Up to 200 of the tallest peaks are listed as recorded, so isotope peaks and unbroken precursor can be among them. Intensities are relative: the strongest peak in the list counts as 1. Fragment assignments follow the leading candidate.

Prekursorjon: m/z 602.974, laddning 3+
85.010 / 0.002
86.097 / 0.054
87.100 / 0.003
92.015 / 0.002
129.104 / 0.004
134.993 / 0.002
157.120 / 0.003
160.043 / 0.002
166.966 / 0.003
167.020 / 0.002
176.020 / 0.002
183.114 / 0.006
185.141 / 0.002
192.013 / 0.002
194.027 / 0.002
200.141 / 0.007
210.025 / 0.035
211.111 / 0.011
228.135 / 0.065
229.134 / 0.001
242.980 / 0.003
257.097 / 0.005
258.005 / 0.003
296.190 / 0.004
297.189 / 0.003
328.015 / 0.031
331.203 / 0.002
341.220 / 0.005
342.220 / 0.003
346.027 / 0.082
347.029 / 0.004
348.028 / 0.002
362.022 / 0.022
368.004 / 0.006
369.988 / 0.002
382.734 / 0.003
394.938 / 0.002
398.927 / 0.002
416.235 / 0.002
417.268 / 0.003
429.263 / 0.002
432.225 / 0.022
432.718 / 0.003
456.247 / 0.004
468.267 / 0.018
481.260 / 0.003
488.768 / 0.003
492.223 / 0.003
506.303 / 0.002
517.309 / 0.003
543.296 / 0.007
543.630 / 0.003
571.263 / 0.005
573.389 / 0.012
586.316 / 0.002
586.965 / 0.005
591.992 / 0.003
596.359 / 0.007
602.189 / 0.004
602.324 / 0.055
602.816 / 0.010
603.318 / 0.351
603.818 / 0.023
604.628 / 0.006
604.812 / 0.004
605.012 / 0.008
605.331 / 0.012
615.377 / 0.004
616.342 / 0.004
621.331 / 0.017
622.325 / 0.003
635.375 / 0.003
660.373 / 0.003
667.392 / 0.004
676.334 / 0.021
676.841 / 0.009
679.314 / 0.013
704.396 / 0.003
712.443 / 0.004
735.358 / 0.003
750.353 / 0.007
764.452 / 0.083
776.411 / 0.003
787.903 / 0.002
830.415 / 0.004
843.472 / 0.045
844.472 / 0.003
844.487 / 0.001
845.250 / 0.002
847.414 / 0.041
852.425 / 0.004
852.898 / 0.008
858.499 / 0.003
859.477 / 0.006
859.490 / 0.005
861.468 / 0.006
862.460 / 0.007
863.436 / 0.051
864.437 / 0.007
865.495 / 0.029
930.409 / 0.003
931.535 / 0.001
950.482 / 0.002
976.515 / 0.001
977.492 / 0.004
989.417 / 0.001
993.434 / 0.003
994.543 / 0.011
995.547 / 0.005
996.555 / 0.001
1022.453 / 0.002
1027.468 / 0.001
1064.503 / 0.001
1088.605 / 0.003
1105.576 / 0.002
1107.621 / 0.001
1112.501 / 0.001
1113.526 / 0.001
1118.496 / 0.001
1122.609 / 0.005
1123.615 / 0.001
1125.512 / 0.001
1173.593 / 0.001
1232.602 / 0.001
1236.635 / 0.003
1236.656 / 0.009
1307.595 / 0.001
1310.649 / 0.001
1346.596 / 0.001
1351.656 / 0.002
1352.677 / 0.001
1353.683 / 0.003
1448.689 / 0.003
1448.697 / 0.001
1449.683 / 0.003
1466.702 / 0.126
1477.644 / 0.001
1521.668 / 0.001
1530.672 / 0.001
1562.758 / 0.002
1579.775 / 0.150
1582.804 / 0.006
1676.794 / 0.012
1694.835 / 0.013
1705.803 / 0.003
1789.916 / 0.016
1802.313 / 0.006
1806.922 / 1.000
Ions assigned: 331.203 y3+, 468.267 y4+, 596.359 y5+, 667.392 y6+, 764.452 y7+, 382.734 y7++, 865.495 y8+, 994.543 y9+, 1122.609 y10+, 1236.635 y11+, 1351.656 y12+, 676.334 y12++, 1466.702 y13+, 1579.775 y14+, 847.414 y15++, 228.135 b2+, 341.220 b3+, 456.247 b4+, 571.263 b5+, 976.515 y9-H2O+, 488.768 y9-H2O++, 1105.576 y10-NH3+, 1448.689 y13-H2O+, 1449.683 y13-NH3+, 1562.758 y14-NH3+, 1676.794 y15-NH3+, 211.111 b2-NH3+, 200.141 a2+, 297.189 PAK internal, 86.097 Imm-L/I, 87.100 Imm-L/I 13C, 676.841 y12++ 13C, 995.547 y9+ 13C, 996.555 y9+ 13C2, 1123.615 y10+ 13C
Call: LNIDDNQETPAKHGVR
Certainty: secure
PTMs: none | Elemental formula: C75H123N25O27 | Explained intensity: 25% | Neutral mass: 1805.900 Da | Stretches of unproven order: G14-R16

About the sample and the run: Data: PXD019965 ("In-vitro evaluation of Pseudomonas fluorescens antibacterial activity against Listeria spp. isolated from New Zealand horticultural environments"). The sample originates from Pseudomonas fluorescens. Recorded for this sample: material: cells; medium: BHI broth; time: 24 h growth; extract: whole-cell lysate, tryptic digest. Cleaved with trypsin. Which instrument? TripleTOF 6600.